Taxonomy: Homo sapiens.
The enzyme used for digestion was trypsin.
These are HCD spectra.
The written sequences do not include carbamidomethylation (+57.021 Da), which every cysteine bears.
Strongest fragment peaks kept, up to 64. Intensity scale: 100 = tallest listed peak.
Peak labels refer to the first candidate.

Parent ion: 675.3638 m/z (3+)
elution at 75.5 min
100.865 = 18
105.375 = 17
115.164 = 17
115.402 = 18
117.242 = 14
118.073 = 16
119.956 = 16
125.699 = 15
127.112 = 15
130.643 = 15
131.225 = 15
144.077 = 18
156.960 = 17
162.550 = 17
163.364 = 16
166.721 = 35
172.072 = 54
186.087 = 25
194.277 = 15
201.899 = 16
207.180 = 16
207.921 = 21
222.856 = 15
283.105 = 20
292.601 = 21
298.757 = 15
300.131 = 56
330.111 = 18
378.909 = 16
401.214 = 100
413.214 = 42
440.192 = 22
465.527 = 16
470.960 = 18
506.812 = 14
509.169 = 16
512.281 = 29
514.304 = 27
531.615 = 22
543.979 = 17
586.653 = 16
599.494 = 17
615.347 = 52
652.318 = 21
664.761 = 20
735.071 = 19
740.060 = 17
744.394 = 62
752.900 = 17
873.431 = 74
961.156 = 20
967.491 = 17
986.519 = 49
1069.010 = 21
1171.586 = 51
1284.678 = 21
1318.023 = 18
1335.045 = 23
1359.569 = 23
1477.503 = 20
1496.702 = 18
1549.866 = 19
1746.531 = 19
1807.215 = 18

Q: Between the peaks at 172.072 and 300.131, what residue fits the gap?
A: Subtraction gives 128.059, which matches the residue mass of glutamine (Q) (128.059).

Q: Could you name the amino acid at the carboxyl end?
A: Arginine [R].

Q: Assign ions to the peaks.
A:
mz,ion
401.214,y3 +PER
514.304,y4 +L
615.347,y5 +T
744.394,y6 +E
873.431,y7 +E
986.519,y8 +L
1171.586,y10 +GQ
1284.678,y11 +I
172.072,b1 +(carb)-Q
300.131,b2 +Q
413.214,b3 +L
512.281,b4 +V
283.105,b2-NH3
144.077,a1
186.087,internal-GQ

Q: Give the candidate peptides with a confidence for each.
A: (carb)-QQLVEVIGQLEETLPER - 99%

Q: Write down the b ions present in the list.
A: b1, b2, b3 and b4.

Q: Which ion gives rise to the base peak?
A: The m/z 401.214 peak is y3, meaning the last 3 residues (PER), charge 1+.